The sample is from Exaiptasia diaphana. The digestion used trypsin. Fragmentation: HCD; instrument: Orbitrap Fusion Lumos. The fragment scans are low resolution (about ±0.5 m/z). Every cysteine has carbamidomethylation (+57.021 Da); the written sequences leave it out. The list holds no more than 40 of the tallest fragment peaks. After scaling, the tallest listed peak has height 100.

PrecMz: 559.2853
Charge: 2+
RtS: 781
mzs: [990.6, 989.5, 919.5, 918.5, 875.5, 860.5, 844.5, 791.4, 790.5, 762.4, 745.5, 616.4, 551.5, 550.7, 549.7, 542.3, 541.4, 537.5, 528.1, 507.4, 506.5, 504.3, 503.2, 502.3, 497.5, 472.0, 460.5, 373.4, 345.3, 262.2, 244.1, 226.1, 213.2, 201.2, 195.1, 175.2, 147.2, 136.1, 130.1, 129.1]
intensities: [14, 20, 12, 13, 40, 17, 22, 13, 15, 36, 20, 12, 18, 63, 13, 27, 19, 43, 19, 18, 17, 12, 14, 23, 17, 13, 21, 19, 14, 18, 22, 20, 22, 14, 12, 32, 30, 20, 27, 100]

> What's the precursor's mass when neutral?
1116.556 Da; that is (m/z − 1.00728) times 2.

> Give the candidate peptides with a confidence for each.
1. KAQAAAWEDK	very strong, 99%

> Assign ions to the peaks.
129.1 = y_1-H2O, 147.2 = y_1, 244.1 = y_2-H2O, 262.2 = y_2, 541.4 = b_6, 550.7 = precursor-H2O^2, 790.5 = y_7, 918.5 = y_8, 989.5 = y_9, 990.6 = y_9 13C

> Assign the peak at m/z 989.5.
m/z 989.5 is due to y_9, that is, the last 9 residues (AQAAAWEDK), charge 1+.

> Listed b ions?
b6.

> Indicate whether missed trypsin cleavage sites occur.
Yes; the enzyme missed 1, after K1.

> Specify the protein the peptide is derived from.
Uncharacterized protein (A0A913YR76), residues 329 to 338 (other genes whose proteins hold it: 24).